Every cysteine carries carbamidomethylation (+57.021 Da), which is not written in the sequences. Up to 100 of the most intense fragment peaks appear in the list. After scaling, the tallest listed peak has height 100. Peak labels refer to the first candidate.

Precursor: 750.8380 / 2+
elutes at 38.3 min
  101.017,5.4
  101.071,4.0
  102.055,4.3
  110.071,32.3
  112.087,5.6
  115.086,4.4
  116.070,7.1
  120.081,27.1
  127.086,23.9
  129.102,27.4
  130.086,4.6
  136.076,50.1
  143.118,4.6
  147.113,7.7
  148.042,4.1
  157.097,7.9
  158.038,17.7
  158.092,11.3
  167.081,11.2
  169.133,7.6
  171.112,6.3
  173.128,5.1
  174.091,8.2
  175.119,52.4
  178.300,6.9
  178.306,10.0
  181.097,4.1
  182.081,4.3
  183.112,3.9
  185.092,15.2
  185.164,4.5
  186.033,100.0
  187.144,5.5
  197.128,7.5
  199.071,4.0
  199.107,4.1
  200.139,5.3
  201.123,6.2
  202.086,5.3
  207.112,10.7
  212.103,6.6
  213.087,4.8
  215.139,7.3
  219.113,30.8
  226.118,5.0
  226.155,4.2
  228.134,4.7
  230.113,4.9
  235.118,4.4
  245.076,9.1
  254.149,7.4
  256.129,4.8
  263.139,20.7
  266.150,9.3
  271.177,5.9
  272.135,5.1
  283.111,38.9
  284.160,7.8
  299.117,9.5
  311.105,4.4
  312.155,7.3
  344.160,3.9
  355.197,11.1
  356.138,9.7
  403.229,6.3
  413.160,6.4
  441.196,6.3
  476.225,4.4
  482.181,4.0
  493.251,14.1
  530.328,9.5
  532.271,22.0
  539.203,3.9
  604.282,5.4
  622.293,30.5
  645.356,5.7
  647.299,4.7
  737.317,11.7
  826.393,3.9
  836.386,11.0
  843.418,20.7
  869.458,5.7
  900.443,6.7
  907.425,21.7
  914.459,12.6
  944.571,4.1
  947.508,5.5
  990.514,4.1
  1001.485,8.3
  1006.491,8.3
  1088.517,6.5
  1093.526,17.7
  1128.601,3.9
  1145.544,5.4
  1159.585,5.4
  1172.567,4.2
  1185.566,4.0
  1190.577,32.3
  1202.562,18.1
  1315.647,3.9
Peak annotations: {"y1": 175.119, "y4": 493.251, "y5": 622.293, "y6": 737.317, "y7": 836.386, "y8": 907.425, "y9": 1006.491, "y10": 1093.526, "y11": 1190.577, "b2": 311.105, "y1-NH3": 158.092, "y2-NH3": 272.135, "y4-NH3": 476.225, "y5-H2O": 604.282, "y11-H2O": 1172.567, "b3-CH4SO": 344.160, "a2": 283.111, "PSV-H2O internal": 266.150, "PSV internal": 284.160, "PSVA internal": 355.197, "immonium E": 102.055, "immonium R-NH3": 112.087, "immonium F": 120.081, "immonium Y": 136.076}
Matches: {"M(ox)YPSVAVDEFGNR": 0.90}
Modifications: oxidation on M1; Chemical formula: C65H97N17O22S; Calculated mass: 1499.6715 Da; Mass error: -6.7 ppm; Share of listed intensity explained: 35%; Cleavages seen: 9 of 12; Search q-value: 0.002; Taxon: Scylla paramamosain; Neutral mass: 1499.661 Da

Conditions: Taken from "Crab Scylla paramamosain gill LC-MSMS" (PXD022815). Organism(s): Scylla paramamosain. Digested with trypsin. The instrument in this experiment was Orbitrap Fusion Lumos; ions were fragmented by HCD.